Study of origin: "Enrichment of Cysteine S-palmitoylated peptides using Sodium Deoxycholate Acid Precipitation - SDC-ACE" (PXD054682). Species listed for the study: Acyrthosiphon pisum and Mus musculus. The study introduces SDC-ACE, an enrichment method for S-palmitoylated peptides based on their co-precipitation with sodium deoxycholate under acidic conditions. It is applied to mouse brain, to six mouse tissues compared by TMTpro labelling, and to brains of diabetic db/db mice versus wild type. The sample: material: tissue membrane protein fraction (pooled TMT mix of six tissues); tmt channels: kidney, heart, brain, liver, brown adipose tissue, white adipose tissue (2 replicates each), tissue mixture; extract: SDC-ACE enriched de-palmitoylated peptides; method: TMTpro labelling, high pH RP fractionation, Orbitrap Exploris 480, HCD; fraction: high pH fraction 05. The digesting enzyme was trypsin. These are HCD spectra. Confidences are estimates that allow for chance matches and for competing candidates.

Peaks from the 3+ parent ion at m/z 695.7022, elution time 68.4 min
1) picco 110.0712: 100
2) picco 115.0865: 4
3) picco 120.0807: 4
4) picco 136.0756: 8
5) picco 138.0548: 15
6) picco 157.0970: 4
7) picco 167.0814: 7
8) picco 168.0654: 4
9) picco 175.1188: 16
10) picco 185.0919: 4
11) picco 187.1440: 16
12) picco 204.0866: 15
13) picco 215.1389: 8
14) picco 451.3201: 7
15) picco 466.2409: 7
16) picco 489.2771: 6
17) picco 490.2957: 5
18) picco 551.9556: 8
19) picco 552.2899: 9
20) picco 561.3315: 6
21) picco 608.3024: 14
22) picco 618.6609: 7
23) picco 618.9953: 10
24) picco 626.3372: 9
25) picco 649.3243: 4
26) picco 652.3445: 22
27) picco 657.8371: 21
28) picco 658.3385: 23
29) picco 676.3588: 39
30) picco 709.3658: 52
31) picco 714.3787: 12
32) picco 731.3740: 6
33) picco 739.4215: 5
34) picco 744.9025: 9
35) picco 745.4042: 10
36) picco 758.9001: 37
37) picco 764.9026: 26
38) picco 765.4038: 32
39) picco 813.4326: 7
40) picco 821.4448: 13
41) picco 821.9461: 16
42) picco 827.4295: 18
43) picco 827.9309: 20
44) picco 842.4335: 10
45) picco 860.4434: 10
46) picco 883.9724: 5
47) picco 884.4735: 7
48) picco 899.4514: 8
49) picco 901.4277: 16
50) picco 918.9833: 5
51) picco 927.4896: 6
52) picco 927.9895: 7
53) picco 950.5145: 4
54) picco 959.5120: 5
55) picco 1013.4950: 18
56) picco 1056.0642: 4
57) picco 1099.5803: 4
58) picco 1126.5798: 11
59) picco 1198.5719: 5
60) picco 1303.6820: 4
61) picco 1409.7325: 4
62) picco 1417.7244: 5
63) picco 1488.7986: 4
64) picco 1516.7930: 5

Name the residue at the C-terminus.
Arginine, written R.

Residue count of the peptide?
Residues: 16.

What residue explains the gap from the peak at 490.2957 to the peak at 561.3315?
The spacing of 71.0358 matches alanine (A), whose residue mass is 71.0371.

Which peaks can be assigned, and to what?
110.0712 (Imm-H) | 175.1188 (y1) | 489.2771 (y4) | 490.2957 (b2) | 561.3315 (b3) | 626.3372 (y5) | 676.3588 (b4) | 739.4215 (y6) | 842.4335 (b6-18) | 860.4434 (b6) | 899.4514 (y7) | 959.5120 (b7) | 1013.4950 (y8) | 1126.5798 (y9) | 1409.7325 (y12)

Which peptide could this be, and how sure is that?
{"(tmtpro)-ANADPSVINC(cam)LHNLSR": "very high, 99%"}